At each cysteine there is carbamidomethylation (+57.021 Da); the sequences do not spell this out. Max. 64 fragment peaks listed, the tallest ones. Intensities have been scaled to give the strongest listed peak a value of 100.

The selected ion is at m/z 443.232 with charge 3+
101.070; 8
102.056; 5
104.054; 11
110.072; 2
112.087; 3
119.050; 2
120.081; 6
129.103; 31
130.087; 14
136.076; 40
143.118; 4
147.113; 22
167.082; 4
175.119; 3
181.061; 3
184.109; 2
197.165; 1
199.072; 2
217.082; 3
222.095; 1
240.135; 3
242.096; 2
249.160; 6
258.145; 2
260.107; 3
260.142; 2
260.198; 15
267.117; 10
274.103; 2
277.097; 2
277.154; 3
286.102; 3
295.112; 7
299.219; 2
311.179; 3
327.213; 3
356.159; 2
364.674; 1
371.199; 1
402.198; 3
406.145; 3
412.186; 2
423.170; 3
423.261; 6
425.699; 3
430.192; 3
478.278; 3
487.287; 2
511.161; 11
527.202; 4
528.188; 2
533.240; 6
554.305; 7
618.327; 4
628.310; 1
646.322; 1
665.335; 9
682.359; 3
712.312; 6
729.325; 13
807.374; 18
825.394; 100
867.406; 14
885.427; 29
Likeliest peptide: MKESGLQMYLK [99%]
PTMs: none; Elemental formula: C58H98N14O17S2; Theoretical neutral mass: 1326.6676 Da; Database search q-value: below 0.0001; Protein match: Serine hydroxymethyltransferase (glyA, A0A0B7GS79); Measured neutral mass: 1326.674 Da; Residues the ladder does not order: M1-K2, E3-G5
Matched peaks:
- y1+, 147.113
- y2+, 260.198
- y3+, 423.261
- y4+, 554.305
- y5+, 682.359
- b2+, 260.142
- b5+, 533.240
- b6+, 646.322
- y1-H2O+, 129.103
- y1-NH3+, 130.087
- y5-NH3+, 665.335
- b6-H2O+, 628.310
- a6+, 618.327
- int SGL-H2O, 240.135
- int SGL, 258.145
- int ESG, 274.103
- int KESG, 402.198
- int QMY, 423.170
- immonium Q, 101.070
- immonium E, 102.056
- immonium M, 104.054
- immonium Y, 136.076

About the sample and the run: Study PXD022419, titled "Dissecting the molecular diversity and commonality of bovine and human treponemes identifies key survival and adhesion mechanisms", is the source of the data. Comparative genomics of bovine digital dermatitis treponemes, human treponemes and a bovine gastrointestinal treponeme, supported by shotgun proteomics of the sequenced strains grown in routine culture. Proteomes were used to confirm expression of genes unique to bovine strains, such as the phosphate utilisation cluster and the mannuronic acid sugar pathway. Enzyme used for proteolysis: trypsin. Analysis was carried out on Q Exactive.